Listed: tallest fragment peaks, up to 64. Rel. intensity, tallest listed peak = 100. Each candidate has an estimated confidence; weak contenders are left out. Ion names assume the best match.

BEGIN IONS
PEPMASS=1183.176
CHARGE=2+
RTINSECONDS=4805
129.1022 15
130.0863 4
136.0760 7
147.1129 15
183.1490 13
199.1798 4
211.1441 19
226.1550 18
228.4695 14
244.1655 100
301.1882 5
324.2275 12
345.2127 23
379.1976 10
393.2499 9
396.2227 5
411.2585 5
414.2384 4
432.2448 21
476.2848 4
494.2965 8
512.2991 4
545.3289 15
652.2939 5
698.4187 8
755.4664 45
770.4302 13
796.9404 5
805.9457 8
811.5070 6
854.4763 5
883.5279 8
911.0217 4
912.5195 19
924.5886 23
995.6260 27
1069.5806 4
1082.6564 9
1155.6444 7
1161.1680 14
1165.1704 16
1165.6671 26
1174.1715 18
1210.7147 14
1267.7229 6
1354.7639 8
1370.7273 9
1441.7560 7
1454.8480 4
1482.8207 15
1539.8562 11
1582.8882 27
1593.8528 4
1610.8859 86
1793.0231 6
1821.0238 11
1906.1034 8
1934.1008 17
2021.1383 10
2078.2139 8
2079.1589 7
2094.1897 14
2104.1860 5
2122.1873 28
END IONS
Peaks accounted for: 129.1022 y1-H2O | 130.0863 y1-NH3 | 147.1129 y1 | 183.1490 PL-CO internal | 199.1798 a2 | 211.1441 PL internal | 226.1550 y2-H2O | 244.1655 y2 | 324.2275 PLL internal | 345.2127 y3 | 411.2585 PLLS internal | 414.2384 y4-H2O | 432.2448 y4 | 545.3289 y5 | 698.4187 b6 | 755.4664 y7 | 770.4302 b15²⁺ | 796.9404 b16-H2O²⁺ | 805.9457 b16²⁺ | 811.5070 b7 | 854.4763 b17²⁺ | 883.5279 y9 | 911.0217 b18²⁺ | 912.5195 y18²⁺ | 924.5886 b8 | 995.6260 b9 | 1082.6564 b10 | 1155.6444 y12 | 1174.1715 precursor-H2O²⁺ | 1210.7147 b11 | 1354.7639 b13 | 1370.7273 y14 | 1441.7560 y15 | 1482.8207 b14 | 1539.8562 b15 | 1582.8882 a16 | 1593.8528 b16-NH3 | 1610.8859 b16 | 1793.0231 a18 | 1821.0238 b18 | 1906.1034 a19 | 1934.1008 b19 | 2021.1383 b20 | 2094.1897 a21 | 2104.1860 b21-H2O | 2122.1873 b21
Putative IDs:
  LLSLDRLLASQGSQGAPLLSTPK	99%
Bond coverage: 17 of 22; From protein: Kinesin-like protein KIF22 (KIF22, Q14807); Residues: 443-465; Stretches of unproven order: L1-D5, G12-S13

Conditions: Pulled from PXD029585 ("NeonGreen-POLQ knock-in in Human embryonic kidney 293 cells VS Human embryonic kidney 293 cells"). Material from Homo sapiens was analysed. Sample details: strain: HEK-293T; material: nuclear extract; extract: mNeonGreen-Trap immunoprecipitation. The protein sample was treated with trypsin for digestion. MS instrument: Orbitrap Exploris 480 | fragmentation: HCD.